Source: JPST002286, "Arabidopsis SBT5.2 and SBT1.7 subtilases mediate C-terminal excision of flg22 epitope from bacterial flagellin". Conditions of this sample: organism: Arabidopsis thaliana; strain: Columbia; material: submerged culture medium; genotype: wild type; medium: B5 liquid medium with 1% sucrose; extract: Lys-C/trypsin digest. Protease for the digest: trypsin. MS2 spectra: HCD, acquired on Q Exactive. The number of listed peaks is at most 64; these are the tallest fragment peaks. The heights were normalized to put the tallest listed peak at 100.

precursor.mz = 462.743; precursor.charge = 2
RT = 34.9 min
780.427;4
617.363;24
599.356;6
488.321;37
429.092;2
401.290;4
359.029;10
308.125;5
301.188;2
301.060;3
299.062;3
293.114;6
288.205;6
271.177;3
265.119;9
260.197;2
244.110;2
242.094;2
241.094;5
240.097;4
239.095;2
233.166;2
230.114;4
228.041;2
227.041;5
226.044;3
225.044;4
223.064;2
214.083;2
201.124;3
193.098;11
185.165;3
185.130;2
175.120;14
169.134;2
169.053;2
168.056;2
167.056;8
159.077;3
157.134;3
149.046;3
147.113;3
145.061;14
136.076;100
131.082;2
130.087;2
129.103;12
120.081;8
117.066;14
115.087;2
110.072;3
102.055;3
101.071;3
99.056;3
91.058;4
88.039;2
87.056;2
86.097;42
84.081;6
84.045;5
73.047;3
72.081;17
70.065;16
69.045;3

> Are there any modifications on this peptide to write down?
None.

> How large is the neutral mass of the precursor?
By the relation M = (m/z − 1.00728) × 2, M is 923.471 Da.

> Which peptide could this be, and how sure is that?
#1 SGYESLLR (0.99)

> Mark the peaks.
* 136.08 = imm. Y
* 86.10 = imm. L/I
* 488.32 = y4
* 617.36 = y5
* 175.12 = y1
* 145.06 = b2
* 117.07 = a2
* 265.12 = internal YE-CO
* 288.21 = y2
* 599.36 = y5-H2O
* 293.11 = internal YE
* 84.05 = imm. E-H2O
* 308.13 = b3
* 780.43 = y6
* 401.29 = y3
* 102.06 = imm. E
* 271.18 = y2-NH3
* 201.12 = internal SL

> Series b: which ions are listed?
b2 and b3.

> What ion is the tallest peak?
That peak, m/z 136.076, is imm. Y: the immonium ion of tyrosine.